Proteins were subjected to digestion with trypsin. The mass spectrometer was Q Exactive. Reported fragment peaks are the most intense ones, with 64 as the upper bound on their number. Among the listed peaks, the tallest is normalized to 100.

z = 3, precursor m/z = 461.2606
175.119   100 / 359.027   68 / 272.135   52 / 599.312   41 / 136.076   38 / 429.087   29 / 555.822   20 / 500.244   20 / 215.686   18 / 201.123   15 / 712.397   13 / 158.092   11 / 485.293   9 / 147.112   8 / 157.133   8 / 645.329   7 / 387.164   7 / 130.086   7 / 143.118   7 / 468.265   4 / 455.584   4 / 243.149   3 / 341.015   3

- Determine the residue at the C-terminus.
  Arginine, i.e. R.

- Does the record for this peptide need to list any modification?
  Negative.

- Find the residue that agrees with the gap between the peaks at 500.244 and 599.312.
  Subtraction gives 99.068, which matches the residue mass of valine (V) (99.068).

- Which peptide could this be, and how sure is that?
  RDDIVIANPGRR
Reliability: 99%

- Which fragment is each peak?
  - y1, 175.119
- b2, 272.135
- b5, 599.312
- y10++, 555.822
- b4, 500.244
- b6, 712.397
- y1-NH3, 158.092
- y4, 485.293
- b3, 387.164
- y4-NH3, 468.265
- parent-NH3+++, 455.584
- y4++, 243.149

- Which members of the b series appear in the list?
  b2, b3, b4, b5 and b6.

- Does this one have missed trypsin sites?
  Cleavage was missed after R1 and R11, for a total of 2.

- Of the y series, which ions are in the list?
  y1, y4 and y10.

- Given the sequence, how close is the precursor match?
  m/z (calc) = 461.2601; error = +1.0 ppm.